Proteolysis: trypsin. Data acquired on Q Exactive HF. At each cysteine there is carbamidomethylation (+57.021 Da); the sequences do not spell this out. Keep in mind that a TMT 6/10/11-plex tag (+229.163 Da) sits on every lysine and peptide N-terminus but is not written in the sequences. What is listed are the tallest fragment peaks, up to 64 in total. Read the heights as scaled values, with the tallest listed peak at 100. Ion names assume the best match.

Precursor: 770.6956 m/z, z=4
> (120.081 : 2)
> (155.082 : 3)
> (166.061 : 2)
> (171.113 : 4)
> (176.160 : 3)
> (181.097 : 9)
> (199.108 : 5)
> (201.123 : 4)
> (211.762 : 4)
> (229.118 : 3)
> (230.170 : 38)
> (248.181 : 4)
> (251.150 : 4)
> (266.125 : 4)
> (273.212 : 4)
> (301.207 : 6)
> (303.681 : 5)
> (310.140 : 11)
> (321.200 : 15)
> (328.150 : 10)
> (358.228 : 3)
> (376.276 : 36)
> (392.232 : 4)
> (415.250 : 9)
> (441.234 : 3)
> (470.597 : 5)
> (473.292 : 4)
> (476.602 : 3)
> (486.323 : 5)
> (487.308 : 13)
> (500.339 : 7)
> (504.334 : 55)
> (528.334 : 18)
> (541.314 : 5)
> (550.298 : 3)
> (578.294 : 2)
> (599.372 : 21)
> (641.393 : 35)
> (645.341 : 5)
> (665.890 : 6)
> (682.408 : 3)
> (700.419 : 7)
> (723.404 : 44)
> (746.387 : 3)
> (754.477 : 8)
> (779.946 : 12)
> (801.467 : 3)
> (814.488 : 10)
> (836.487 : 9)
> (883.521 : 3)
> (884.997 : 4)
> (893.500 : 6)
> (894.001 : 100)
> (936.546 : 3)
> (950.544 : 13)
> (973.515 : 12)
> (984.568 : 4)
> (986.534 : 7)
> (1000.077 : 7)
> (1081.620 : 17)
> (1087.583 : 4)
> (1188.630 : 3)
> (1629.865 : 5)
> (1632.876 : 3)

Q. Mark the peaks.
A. y1 = 376.276, y2 = 504.334, y3 = 641.393, y3++ = 321.200, y4 = 754.477, y5 = 883.521, y6 = 984.568, y7 = 1081.620, y7++ = 541.314, b1 = 301.207, b2 = 358.228, b3 = 415.250, b4 = 528.334, b5 = 599.372, b6 = 700.419, b7 = 801.467, b9 = 973.515, b10++ = 665.890, b11++ = 723.404, b12++ = 779.946, b13++ = 836.487, b14++ = 894.001, b15++ = 950.544, b16++ = 1000.077, y2-H2O = 486.323, y2-NH3 = 487.308, b6-H2O = 682.408, b14-H2O++ = 884.997, a1 = 273.212, a4 = 500.339, int GL = 171.113, int PT-H2O = 181.097, int PT = 199.108, int DI-CO = 201.123, int DI = 229.118, int IH = 251.150, int HQ = 266.125, int PTE-H2O = 310.140, int PTE = 328.150, int PTEI = 441.234, int DK = 473.292, int PTEIH = 578.294, int GDKD = 645.341, whole tag = 230.170

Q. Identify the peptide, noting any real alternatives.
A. AGGLATTGDKDILDIVPTEIHQK
How sure: near certain

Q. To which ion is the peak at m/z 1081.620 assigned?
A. The peak at m/z 1081.620 is assigned to y7, which represents the last 7 residues (PTEIHQK), charge 1+.